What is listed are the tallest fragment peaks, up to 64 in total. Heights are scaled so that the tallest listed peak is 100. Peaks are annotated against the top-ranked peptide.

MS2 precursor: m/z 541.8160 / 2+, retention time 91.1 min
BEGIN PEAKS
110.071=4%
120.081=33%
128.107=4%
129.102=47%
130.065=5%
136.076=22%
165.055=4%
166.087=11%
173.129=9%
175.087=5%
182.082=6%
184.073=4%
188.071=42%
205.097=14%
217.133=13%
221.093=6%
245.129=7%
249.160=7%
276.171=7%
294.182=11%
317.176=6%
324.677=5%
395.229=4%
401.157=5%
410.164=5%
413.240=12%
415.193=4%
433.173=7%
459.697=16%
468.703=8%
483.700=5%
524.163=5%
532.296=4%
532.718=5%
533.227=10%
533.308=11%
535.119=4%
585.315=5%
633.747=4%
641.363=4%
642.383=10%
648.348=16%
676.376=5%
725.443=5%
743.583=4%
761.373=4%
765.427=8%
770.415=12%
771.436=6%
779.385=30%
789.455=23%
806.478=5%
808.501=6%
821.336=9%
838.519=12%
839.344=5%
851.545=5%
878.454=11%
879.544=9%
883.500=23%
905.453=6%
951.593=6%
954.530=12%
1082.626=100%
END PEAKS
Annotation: [(166.09, "y1 +F"), (294.18, "y2 +K"), (641.36, "y5 +SIF"), (770.42, "y6 +E"), (883.50, "y7 +L"), (954.53, "y8 +A"), (642.38, "b6"), (789.46, "b7 +F"), (395.23, "b7++"), (276.17, "y2-H2O"), (771.44, "b7-H2O"), (533.31, "precursor-NH3++"), (1082.63, "precursor"), (120.08, "F immonium")]
Proposed peptide: KALESIFKF
Assignment confidence: 0.99
Theoretical neutral mass: 1081.6172 Da
Intensity explained: 37%
Bonds covered: 7 of 8
Neutral mass: 1081.617 Da

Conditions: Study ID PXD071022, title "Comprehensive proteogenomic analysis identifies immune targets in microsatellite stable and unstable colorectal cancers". Origin (species): Homo sapiens. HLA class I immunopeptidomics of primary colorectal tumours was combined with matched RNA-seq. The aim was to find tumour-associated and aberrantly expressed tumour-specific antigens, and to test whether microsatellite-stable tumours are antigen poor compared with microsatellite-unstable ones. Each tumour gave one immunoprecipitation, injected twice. The sample: material: primary tumor tissue (colon); clinical group: colorectal adenocarcinoma; extract: HLA class I peptides (W6/32 immunoprecipitation). These peptides were analyzed without prior protease digestion. The spectra were recorded on Orbitrap Ascend.